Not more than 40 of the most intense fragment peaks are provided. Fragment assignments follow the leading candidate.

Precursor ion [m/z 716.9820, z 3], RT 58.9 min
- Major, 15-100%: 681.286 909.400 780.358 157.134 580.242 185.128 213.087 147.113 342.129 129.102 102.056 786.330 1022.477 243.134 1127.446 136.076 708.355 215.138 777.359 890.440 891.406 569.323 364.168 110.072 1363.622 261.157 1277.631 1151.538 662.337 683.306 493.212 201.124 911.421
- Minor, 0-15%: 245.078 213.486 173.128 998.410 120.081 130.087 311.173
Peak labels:
  147.113 y1 +K
  261.157 y2 +N
  364.168 y3 +C
  493.212 y4 +E
  580.242 y5 +S
  681.286 y6 +T
  780.358 y7 +V
  909.400 y8 +E
  1022.477 y9 +I
  1151.538 y10 +E
  1363.622 y12 +PD
  185.128 b2 +AI
  786.330 b8
  998.410 b10 +PD
  1127.446 b11 +E
  129.102 y1-H2O
  130.087 y1-NH3
  157.134 a2
  173.128 int. VT-CO
  201.124 int. VT
  213.087 int. PD
  215.138 int. IE-CO
  243.134 int. IE
  245.078 int. ED
  342.129 int. PDE
  102.056 imm E
Peptide candidates:
#1 AIEDEGGNPDEIEVTSECNK (confidence 99%)
PTMs: none
Calculated monoisotopic mass: 2147.9165 Da
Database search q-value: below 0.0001
Species: Mus musculus
Precursor neutral mass: 2147.924 Da
Residues the ladder does not order: A1-I2, E3-N8, P9-D10

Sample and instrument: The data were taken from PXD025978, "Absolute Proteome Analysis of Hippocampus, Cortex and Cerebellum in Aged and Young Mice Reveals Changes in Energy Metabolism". This one is from Mus musculus. Sample details: strain: C57BL/10J; extract: SDS lysate, MED FASP LysC and trypsin digest. Protease for the digest: trypsin. Fragmentation: HCD; instrument: Q Exactive HF.